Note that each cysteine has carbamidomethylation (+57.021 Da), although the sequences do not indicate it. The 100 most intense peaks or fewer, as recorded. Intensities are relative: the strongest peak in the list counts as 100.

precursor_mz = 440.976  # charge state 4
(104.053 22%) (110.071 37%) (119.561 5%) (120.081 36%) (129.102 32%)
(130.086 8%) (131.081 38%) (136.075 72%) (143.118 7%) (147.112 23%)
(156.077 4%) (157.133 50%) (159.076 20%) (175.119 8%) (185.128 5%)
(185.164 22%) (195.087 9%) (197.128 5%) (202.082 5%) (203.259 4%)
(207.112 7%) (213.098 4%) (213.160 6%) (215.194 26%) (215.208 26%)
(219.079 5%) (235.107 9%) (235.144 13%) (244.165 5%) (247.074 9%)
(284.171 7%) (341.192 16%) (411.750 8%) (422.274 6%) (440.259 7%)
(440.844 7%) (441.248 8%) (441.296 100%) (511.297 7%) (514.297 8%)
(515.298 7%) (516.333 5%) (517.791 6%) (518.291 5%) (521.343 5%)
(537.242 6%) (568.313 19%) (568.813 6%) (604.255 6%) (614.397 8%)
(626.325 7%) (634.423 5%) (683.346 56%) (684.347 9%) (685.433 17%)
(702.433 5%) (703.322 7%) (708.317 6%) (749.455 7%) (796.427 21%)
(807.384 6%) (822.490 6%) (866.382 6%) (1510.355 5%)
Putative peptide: SASDKN[Deamidated]VYVIGDAVGHK, 0.95
Monoisotopic mass: 1759.8741 Da; Intensity explained: 44%; Cleavages seen: 11 of 16; Measured neutral mass: 1759.875 Da
Fragment assignments:
| m/z | ion |
|---|---|
| 110.071 | immonium H |
| 129.102 | y1-H2O |
| 130.086 | y1-NH3 |
| 131.081 | a2 |
| 136.075 | immonium Y |
| 147.112 | y1 |
| 159.076 | b2 |
| 185.164 | internal-VI-CO |
| 195.087 | internal-GH |
| 213.160 | internal-VI |
| 284.171 | y2 |
| 341.192 | y3 |
| 511.297 | y5 |
| 604.255 | b6 |
| 626.325 | y6 |
| 683.346 | y7 |
| 684.347 | y7 isotope |
| 703.322 | b7 |
| 796.427 | y8 |
| 866.382 | b8 |

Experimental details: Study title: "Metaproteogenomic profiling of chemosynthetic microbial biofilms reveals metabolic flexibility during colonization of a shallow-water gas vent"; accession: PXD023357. The sample was digested using trypsin.